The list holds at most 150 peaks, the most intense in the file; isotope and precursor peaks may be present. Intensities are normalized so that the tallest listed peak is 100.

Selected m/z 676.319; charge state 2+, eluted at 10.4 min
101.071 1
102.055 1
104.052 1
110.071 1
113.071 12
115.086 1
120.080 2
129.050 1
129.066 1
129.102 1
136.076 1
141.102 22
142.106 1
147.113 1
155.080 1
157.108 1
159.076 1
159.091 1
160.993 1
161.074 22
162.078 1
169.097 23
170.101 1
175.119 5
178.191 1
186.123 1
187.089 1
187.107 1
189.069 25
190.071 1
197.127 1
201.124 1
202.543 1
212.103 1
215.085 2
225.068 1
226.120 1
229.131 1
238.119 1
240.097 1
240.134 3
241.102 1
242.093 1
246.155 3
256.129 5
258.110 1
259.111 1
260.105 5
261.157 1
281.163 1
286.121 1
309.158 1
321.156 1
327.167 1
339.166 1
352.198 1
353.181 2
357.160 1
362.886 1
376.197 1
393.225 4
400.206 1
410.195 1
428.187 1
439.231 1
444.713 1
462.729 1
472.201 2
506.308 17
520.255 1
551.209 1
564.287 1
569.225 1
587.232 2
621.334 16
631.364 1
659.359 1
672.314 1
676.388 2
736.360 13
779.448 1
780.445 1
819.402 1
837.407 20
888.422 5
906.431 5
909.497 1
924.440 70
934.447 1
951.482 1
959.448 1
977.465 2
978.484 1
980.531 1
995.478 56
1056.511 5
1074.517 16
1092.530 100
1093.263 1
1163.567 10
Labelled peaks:
175.119	y1 +R
246.155	y2 +A
393.225	y3 +F
506.308	y4 +L
621.334	y5 +D
736.360	y6 +D
837.407	y7 +T
924.440	y8 +S
995.478	y9 +A
1092.530	y10 +P
1163.567	y11 +A
189.069	b2 +GM
260.105	b3 +A
357.160	b4 +P
157.108	y1-H2O
229.131	y2-NH3
376.197	y3-NH3
819.402	y7-H2O
906.431	y8-H2O
977.465	y9-H2O
1074.517	y10-H2O
242.093	b3-H2O
161.074	a2
141.102	internal-AP-CO
159.076	internal-AS
169.097	internal-AP
238.119	internal-PAS-H2O
240.134	internal-APA
256.129	internal-PAS
261.157	internal-LF
327.167	internal-APAS
472.201	internal-PASTD
587.232	internal-PASTDD
104.052	immonium M
120.080	immonium F
142.106	internal-AP-CO M+1
162.078	a2 M+1
170.101	internal-AP M+1
190.071	b2 M+1
Candidate sequences:
  GMAPASTDDLFAR (confident, 99%)
Calculated mass: 1350.6238 Da

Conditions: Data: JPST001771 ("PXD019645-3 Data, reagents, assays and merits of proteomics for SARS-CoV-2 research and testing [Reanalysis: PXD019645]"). Conditions of this sample: material: cells. Digest: trypsin. These spectra were measured on Orbitrap Fusion Lumos.